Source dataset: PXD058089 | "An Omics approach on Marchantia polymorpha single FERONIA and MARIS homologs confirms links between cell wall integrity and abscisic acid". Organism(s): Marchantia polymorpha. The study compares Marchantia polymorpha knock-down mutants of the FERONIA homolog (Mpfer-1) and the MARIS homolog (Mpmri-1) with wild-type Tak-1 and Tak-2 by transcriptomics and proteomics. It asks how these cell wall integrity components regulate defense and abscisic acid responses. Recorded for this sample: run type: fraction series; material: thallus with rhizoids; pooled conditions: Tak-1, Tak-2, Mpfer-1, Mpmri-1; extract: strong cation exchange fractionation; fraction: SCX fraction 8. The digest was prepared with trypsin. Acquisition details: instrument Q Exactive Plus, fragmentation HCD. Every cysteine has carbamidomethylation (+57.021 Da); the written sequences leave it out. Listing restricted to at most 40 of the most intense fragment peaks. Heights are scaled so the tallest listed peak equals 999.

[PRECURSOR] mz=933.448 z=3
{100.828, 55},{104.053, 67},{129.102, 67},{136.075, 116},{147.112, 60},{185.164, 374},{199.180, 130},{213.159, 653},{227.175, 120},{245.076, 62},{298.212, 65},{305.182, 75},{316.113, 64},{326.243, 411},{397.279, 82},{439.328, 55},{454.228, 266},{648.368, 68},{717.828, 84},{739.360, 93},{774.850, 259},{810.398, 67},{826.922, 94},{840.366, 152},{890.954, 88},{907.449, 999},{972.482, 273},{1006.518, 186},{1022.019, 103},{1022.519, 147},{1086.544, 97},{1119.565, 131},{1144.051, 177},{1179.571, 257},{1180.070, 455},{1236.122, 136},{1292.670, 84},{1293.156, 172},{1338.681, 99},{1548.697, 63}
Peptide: YTINDIHYVADENMLVPAGSTEFAK
Est. probability: 90%
Elemental formula: C125H188N30O41S
Explained intensity: 36%
Source protein: L-threonate dehydrogenase (AXG93_4888s1040, A0A176VKK1)
Residues: 821-845
Residues the ladder does not order: Y1-E12, G19-A24
What each peak is:
mz,ion
907.449,y9
454.228,y9 2+
774.850,b13 2+
1006.518,y10
840.366,b14 2+
136.075,Imm-Y
739.360,y7
717.828,b12 2+
810.398,y8
104.053,Imm-M
129.102,y1-H2O
316.113,int. ADE
1548.697,b13
147.112,y1
Likely co-fragmented peptide: LVLLADEVYQTNVYQDQRPFVSAK (3+, m/z 932.82): b2 213.159, y3 305.182, b3 326.243, b4 439.328, y6 648.368, y11 1338.681